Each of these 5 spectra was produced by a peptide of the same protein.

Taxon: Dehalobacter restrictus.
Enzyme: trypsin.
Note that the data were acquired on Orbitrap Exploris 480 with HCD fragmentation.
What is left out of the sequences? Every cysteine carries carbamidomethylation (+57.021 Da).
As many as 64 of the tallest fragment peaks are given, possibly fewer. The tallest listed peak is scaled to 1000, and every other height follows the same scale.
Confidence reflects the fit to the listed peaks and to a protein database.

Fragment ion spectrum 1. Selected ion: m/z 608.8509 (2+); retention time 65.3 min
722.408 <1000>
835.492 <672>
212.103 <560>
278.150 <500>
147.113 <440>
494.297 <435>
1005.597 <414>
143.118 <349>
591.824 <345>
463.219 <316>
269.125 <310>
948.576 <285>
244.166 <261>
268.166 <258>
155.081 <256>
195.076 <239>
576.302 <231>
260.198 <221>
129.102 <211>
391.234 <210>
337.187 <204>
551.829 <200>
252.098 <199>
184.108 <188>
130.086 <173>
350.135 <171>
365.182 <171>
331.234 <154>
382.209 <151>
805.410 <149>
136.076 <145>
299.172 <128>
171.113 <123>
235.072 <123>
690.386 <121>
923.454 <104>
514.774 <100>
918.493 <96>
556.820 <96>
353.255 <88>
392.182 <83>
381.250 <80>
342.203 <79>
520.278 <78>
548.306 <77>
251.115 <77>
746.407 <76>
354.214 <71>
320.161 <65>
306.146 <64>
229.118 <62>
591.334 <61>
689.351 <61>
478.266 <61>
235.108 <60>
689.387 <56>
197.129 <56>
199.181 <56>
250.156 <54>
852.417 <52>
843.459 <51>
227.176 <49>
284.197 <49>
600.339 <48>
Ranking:
1. NPGLILDYAIK	0.99
Peak annotations: 129.102 y1-H2O, 130.086 y1-NH3, 136.076 imm. Y, 143.118 internal GL-CO, 147.113 y1, 155.081 internal PG, 171.113 internal GL, 184.108 a2, 195.076 b2-NH3, 199.181 internal LI-CO, 212.103 b2, 227.176 internal LI, 229.118 internal LD, 235.108 internal YA, 251.115 b3-H2O, 252.098 b3-NH3, 260.198 y2, 268.166 internal PGL, 269.125 b3, 284.197 internal GLI, 331.234 y3, 342.203 internal ILD, 350.135 internal DYA, 354.214 a4, 365.182 b4-NH3, 381.250 internal PGLI, 382.209 b4, 392.182 internal LDY, 463.219 internal LDYA, 478.266 b5-NH3, 494.297 y4, 551.829 y10^2+, 600.339 precursor-NH3^2+, 722.408 y6, 835.492 y7, 948.576 y8, 1005.597 y9

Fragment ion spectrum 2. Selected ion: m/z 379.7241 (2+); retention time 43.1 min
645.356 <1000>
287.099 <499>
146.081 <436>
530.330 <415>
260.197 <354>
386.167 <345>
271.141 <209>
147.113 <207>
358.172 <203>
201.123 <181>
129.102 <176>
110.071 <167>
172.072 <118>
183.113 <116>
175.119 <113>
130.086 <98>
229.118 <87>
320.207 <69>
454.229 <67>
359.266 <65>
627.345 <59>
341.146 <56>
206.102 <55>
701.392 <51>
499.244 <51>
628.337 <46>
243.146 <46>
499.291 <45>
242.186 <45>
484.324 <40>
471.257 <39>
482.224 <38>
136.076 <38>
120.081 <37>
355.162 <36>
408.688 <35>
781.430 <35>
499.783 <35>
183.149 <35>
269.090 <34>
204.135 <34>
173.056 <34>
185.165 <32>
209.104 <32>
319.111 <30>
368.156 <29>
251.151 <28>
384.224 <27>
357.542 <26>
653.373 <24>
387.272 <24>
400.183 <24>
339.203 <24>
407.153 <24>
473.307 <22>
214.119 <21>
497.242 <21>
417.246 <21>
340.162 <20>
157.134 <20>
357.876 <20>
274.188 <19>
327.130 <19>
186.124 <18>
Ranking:
1. IDGNVLK	0.99
Peak annotations: 129.102 y1-H2O, 130.086 y1-NH3, 147.113 y1, 172.072 internal GN, 173.056 internal DG, 186.124 internal NV-CO, 201.123 a2, 214.119 internal NV, 229.118 b2, 242.186 y2-H2O, 260.197 y2, 271.141 internal GNV, 287.099 internal DGN, 359.266 y3, 384.224 internal GNVL, 386.167 internal DGNV, 400.183 b4, 473.307 y4, 482.224 b5-NH3, 530.330 y5, 627.345 y6-H2O, 645.356 y6

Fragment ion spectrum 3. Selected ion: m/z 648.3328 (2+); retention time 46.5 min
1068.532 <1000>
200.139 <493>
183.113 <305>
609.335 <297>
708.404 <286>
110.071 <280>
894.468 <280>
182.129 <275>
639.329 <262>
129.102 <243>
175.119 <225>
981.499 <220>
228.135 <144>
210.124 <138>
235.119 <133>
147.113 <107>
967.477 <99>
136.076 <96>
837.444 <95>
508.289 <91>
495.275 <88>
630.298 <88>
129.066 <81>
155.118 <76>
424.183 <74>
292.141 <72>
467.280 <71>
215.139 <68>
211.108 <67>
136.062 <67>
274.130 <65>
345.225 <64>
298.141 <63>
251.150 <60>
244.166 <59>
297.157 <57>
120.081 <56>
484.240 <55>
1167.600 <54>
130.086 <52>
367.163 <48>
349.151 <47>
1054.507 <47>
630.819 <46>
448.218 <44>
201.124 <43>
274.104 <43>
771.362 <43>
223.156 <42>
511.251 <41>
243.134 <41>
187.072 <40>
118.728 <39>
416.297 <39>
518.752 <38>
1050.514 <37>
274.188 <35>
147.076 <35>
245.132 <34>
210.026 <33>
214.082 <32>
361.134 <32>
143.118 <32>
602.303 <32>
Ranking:
1. QVSSGEVTYAVR	0.99
Peak annotations: 136.076 imm. Y, 175.119 y1, 183.113 internal VT-H2O, 187.072 internal GE, 200.139 a2, 201.124 internal VT, 210.124 b2-H2O, 211.108 b2-NH3, 228.135 b2, 274.104 internal SGE, 274.188 y2, 297.157 b3-H2O, 298.141 b3-NH3, 345.225 y3, 361.134 internal SSGE, 508.289 y4, 609.335 y5, 639.329 precursor-H2O^2+, 708.404 y6, 837.444 y7, 894.468 y8, 981.499 y9, 1050.514 y10-H2O, 1068.532 y10, 1167.600 y11

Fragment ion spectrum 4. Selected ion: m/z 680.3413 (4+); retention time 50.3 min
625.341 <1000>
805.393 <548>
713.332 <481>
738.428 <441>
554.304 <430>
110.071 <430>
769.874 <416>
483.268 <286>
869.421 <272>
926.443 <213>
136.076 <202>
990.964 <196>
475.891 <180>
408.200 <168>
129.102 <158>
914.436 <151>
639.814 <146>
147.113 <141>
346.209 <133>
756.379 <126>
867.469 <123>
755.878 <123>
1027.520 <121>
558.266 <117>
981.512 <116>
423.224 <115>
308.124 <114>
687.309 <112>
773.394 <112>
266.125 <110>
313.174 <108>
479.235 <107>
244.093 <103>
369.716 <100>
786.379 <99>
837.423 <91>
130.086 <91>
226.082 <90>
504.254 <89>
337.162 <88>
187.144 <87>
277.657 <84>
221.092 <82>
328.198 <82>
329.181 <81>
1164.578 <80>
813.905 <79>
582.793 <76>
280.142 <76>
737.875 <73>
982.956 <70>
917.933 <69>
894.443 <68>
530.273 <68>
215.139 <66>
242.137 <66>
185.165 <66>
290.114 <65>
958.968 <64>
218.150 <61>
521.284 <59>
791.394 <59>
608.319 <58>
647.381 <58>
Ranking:
1. YGSLHEVQIHNM[Oxidation]LAQNELAAHQAK	0.99
Peak annotations: 110.071 imm. H, 129.102 y1-H2O, 130.086 y1-NH3, 136.076 imm. Y, 147.113 y1, 218.150 y2, 221.092 b2, 226.082 internal NE-H2O, 242.137 y4^2+, 244.093 internal NE, 266.125 internal HQ, 277.657 y5^2+, 280.142 internal AAH, 290.114 b3-H2O, 308.124 b3, 313.174 y6^2+, 328.198 y3-H2O, 329.181 y3-NH3, 337.162 internal AHQ, 346.209 y3, 369.716 y7^2+, 408.200 internal AAHQ, 475.891 b12^3+, 483.268 y4, 530.273 a5, 554.304 y5, 558.266 b5, 582.793 b10^2+, 608.319 y6-NH3, 625.341 y6, 639.814 b11^2+, 687.309 b6, 713.332 b12^2+, 738.428 y7, 769.874 b13^2+, 786.379 b7, 805.393 b14^2+, 867.469 y8, 869.421 b15^2+, 894.443 y16-NH3^2+, 914.436 b8, 917.933 b16-NH3^2+, 926.443 b16^2+, 981.512 y9, 990.964 b17^2+, 1027.520 b9, 1164.578 b10

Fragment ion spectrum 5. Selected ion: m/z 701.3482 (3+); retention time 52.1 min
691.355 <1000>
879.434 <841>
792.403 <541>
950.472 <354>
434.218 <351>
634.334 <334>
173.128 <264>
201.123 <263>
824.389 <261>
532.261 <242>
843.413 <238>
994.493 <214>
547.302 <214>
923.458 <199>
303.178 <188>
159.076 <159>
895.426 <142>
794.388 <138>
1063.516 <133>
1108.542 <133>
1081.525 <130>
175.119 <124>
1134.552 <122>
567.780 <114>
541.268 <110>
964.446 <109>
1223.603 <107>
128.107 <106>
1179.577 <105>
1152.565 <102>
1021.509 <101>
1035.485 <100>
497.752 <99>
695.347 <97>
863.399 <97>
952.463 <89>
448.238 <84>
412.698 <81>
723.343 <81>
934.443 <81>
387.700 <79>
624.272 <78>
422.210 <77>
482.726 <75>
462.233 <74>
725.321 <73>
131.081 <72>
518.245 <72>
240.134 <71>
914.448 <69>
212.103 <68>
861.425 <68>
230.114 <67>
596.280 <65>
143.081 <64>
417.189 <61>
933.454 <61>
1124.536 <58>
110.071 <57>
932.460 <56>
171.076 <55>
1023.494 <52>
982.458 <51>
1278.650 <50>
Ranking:
1. VTGNSVHEVASAASTGSLMGAR	0.98
Peak annotations: 110.071 imm. H, 131.081 internal TG-CO, 143.081 internal AA, 159.076 internal TG, 173.128 a2, 175.119 y1, 201.123 b2, 212.103 internal ASA-H2O, 230.114 internal ASA, 240.134 b3-H2O, 303.178 y3, 387.700 y8-H2O^2+, 412.698 b8^2+, 417.189 y4-NH3, 434.218 y4, 462.233 b9^2+, 497.752 b10^2+, 532.261 b11-H2O^2+, 541.268 b11^2+, 547.302 y5, 567.780 b12-H2O^2+, 634.334 y6, 691.355 y7, 695.347 b7, 792.403 y8, 824.389 b8, 861.425 y9-H2O, 879.434 y9, 923.458 b9, 932.460 y10-H2O, 933.454 y10-NH3, 950.472 y10, 994.493 b10, 1021.509 y11, 1063.516 b11-H2O, 1081.525 b11, 1108.542 y12, 1134.552 b12-H2O, 1152.565 b12, 1179.577 y13, 1223.603 b13, 1278.650 y14

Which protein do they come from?
DAK2 domain-containing protein (GQ588_05500, A0A857DFT1).

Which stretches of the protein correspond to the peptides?
IDGNVLK (12-18), VTGNSVHEVASAASTGSLMGAR (66-87), NPGLILDYAIK (287-297), YGSLHEVQIHNMLAQNELAAHQAK (298-321), QVSSGEVTYAVR (469-480).

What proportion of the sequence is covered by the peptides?
76 of 574 residues covered (13%).